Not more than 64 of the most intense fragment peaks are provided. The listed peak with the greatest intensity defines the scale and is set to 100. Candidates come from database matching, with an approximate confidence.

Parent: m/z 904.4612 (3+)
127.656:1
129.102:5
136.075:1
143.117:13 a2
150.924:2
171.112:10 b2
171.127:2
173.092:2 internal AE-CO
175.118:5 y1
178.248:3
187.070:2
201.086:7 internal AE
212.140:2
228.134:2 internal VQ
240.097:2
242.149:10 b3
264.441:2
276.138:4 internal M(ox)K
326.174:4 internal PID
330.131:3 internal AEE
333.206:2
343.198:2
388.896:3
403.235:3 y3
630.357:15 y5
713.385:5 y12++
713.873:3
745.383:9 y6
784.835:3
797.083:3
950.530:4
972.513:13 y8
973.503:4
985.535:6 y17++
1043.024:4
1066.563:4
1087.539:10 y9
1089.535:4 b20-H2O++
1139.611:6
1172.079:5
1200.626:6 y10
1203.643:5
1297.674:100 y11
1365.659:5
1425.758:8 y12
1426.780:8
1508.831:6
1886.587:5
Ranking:
* GLAEEQNGVQLM(ox)KPIDNLDNLLDR	firm
Precursor mass error: +0.8 ppm | Cleavages seen: 12 of 23 | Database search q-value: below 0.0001 | Source protein: Fructose-bisphosphate aldolase class 1 (fda, A0A0D3QAU1) | Residues: 105-128 | Protein's organism: Staphylococcus aureus | Precursor neutral mass: 2710.362 Da | Residues the ladder does not order: G1-L2, E4-N7, G8-M12, N17-L18, N20-L21, L22-D23

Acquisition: Material from Staphylococcus aureus was analysed. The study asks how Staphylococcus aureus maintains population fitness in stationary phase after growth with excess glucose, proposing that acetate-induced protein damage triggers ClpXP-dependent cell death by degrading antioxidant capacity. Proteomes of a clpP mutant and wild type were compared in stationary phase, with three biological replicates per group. The peptides come from proteins digested with trypsin. Measured on Orbitrap Fusion Lumos.